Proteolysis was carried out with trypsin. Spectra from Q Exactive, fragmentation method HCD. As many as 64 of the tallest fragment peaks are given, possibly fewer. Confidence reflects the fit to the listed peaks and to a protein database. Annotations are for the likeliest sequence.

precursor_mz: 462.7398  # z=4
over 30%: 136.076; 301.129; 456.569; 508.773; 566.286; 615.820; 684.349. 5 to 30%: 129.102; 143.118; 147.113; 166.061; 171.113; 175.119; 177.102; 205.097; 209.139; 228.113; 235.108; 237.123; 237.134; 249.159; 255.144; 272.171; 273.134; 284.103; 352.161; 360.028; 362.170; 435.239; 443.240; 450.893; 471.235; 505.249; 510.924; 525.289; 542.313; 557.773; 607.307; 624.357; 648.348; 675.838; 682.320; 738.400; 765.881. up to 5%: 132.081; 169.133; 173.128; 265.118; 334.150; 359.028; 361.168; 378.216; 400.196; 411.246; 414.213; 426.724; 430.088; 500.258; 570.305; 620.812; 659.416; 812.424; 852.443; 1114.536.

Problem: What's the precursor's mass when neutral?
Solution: Result 1846.930 Da; calc: (m/z − 1.00728) × 4.

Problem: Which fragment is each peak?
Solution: y1 +R at 175.119, y2 +P at 272.171, y4 +NR at 542.313, y6++ +NV at 378.216, y7++ +N at 435.239, y8++ +F at 508.773, y9++ +D at 566.286, y10++ +V at 615.820, y11++ +H at 684.349, y11+++ at 456.569, y12++ +Y at 765.881, y12+++ at 510.924, b2 +FG at 205.097, y2-NH3 at 255.144, y3-NH3 at 411.246, y4-NH3 at 525.289, y5-NH3 at 624.357, y6-NH3 at 738.400, y7-NH3 at 852.443, y7-NH3++ at 426.724, y8-NH3++ at 500.258, y9-NH3 at 1114.536, y9-NH3++ at 557.773, y10-NH3++ at 607.307, y11-NH3++ at 675.838, a2 at 177.102, int(GL-CO) at 143.118, int(GL) at 171.113, int(HV-CO) at 209.139, int(HV) at 237.134, int(YH-CO) at 273.134, int(YH) at 301.129, int(HVD) at 352.161, int(VDF) at 362.170, int(YHV) at 400.196, int(LYH) at 414.213, int(GLYH) at 471.235, Y immonium at 136.076

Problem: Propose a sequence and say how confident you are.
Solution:
1. FGLYHVDFNNVNRPR 99%

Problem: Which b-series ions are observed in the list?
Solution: b2.

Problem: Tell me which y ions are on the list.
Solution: y1, y2, y4, y6, y7, y8, y9, y10, y11 and y12.

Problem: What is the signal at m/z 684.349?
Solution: The annotation at m/z 684.349 is y11++, which stands for the last 11 residues (HVDFNNVNRPR), charge 2+.